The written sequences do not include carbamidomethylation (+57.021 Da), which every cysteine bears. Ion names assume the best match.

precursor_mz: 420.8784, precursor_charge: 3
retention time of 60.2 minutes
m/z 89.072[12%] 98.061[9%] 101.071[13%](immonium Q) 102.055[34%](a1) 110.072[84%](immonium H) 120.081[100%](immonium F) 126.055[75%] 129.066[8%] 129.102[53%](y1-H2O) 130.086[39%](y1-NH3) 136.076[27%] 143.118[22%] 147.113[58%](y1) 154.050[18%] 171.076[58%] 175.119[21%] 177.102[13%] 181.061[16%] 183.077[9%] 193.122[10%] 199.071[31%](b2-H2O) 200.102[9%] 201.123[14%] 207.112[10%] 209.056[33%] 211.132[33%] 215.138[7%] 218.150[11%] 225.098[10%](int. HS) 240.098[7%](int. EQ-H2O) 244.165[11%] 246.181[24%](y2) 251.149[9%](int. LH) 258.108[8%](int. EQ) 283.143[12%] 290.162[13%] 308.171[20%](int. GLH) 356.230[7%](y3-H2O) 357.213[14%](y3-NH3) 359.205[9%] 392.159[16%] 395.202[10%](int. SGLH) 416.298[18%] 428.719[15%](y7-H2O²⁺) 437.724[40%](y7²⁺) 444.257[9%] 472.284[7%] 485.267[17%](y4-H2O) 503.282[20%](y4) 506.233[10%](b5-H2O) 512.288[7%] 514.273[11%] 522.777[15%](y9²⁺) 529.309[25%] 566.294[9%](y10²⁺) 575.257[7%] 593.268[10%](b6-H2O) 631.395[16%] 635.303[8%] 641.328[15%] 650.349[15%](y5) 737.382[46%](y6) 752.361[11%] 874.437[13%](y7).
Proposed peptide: ESGLHSFEQVK - confident
Calculated mass: 1259.6146 Da; Mass error: -1.0 ppm; Matched intensity: 55%; Source protein: Long-chain-fatty-acid--CoA ligase 6 (Acsl6, Q91WC3); Stretches of unproven order: G3-L4, E8-Q9

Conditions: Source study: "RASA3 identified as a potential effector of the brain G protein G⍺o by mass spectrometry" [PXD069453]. Biological source: Mus musculus. The sample: material: whole brain lysate immunoprecipitate; treatment: anti-Gαo IP, GDP; dose: 100 µM nucleotide; extract: gel plug in-gel tryptic digest. The enzyme used for digestion was trypsin. Acquired on Q Exactive Plus.